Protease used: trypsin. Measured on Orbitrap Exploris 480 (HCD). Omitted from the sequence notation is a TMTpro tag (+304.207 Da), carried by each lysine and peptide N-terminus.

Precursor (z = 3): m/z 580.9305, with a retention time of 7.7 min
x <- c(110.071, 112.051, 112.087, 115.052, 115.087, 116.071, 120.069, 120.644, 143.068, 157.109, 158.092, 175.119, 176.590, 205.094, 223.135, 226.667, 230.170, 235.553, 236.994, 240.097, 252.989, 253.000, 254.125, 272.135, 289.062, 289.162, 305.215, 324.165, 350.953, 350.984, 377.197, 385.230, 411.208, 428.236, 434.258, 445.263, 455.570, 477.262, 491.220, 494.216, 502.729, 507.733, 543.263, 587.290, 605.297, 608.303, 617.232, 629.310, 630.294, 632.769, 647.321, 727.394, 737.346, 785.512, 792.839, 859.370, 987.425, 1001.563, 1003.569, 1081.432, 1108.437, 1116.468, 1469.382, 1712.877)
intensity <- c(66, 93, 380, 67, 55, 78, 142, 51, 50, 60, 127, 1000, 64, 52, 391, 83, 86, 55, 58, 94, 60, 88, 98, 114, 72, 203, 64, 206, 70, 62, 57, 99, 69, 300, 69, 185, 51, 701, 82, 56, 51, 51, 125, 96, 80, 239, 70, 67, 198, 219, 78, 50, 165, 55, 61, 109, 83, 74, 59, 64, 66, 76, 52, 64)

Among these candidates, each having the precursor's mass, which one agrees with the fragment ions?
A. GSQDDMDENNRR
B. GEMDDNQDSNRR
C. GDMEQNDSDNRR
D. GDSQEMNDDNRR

Option C, GDMEQNDSDNRR.

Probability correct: 99%
What each peak is: 112.087 is immonium R-NH3, 157.109 is y1-H2O, 158.092 is y1-NH3, 175.119 is y1, 223.135 is y3++, 272.135 is y4-NH3++, 305.215 is cleaved tag, 324.165 is y5++, 428.236 is y3-NH3, 445.263 is y3, 477.262 is b2, 494.216 is y8-NH3++, 502.729 is y8++, 543.263 is y4-NH3, 608.303 is b3, 629.310 is y5-H2O, 630.294 is y5-NH3, 632.769 is y10++, 647.321 is y5, 737.346 is b4, 859.370 is y7-NH3, 987.425 is y8-NH3, 1116.468 is y9-NH3